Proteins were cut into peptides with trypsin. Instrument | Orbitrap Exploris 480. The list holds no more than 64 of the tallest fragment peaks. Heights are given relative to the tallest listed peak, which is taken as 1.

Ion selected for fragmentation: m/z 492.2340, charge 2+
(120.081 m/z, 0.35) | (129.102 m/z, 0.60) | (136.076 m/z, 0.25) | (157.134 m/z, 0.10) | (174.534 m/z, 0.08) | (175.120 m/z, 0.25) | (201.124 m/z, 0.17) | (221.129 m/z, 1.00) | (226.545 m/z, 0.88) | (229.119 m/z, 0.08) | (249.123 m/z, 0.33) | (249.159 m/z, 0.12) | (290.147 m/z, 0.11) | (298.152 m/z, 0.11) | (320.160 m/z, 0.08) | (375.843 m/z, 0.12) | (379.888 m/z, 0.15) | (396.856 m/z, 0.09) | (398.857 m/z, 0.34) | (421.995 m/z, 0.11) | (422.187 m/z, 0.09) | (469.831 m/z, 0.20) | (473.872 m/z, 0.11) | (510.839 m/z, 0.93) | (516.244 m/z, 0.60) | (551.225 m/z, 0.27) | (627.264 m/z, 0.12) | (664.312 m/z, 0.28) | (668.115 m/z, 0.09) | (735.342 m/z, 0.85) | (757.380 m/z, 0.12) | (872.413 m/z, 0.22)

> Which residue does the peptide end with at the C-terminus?
The residue is arginine (R).

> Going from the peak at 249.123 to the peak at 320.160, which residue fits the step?
The observed gap, 71.037, agrees with the residue mass of alanine (A), 71.037.

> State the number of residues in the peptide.
A total of 8 residues.

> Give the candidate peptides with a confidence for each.
TFAIEC[Carbamidomethyl]SR (confidence 99%)

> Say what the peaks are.
221.129 (a2), 735.342 (y6), 120.081 (imm. F), 249.123 (b2), 664.312 (y5), 551.225 (y4), 175.120 (y1), 422.187 (y3), 320.160 (b3)

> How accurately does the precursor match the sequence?
m/z (calc) = 492.2344; error = -0.8 ppm.

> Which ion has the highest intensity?
That's a2 at m/z 221.129, in other words the first 2 residues (TF), charge 1+, minus CO.

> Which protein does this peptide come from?
WW domain-containing protein (DAEQUDRAFT_763356, A0A165SE44, Daedalea quercina), residues 515 to 522; number of other genes with the same peptide: 1.